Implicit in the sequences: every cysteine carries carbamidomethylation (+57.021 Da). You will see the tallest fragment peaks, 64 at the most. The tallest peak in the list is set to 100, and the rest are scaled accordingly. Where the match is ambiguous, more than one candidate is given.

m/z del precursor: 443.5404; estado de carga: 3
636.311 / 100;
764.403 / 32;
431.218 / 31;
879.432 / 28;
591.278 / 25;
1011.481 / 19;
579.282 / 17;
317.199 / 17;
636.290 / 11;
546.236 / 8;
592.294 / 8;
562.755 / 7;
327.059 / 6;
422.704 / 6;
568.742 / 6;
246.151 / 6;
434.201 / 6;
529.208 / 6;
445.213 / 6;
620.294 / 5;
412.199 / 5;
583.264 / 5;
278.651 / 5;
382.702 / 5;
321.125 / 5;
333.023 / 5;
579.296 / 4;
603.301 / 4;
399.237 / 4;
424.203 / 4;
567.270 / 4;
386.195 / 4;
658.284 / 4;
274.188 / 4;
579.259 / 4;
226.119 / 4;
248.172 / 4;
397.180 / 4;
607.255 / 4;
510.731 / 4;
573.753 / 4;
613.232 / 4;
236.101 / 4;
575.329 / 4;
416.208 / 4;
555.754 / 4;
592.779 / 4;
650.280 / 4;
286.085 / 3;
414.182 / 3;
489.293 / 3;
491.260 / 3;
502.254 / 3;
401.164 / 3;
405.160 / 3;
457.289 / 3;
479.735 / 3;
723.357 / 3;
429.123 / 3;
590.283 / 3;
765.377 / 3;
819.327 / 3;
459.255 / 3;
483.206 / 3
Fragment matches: 317.199 is y3, 579.282 is y5, 636.311 is y6, 764.403 is y7, 382.702 is y7²⁺, 879.432 is y8, 562.755 is y10²⁺, 591.278 is y11²⁺, 431.218 is y8-H2O²⁺, 568.742 is b11-H2O²⁺
Candidates, best first:
1. FGNMDKGFDAAR (high)
Modifications: none | Chemical formula: C57H85N17O18S | Theoretical neutral mass: 1327.5979 Da | Mass error: +1.1 ppm | Matched intensity: 52% | Bonds covered: 7 of 11 | Protein: Probable peptidyl-prolyl cis-trans isomerase (ppi, Q57D43) | Protein positions: 88-99 | Protein's organism: Brucella abortus | Neutral mass: 1327.599 Da | Order not fixed by the main ion series: N3-M4, F8-D9, A10-R12

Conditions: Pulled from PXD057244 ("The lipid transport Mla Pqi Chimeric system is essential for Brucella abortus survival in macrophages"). Sample from Brucella abortus. Conditions of this sample: material: cell lysate; extract: Strep-tag affinity pull-down of MpcA (MagStrep XT beads). Protein digestion was performed with trypsin. For these measurements the instrument was timsTOF Pro.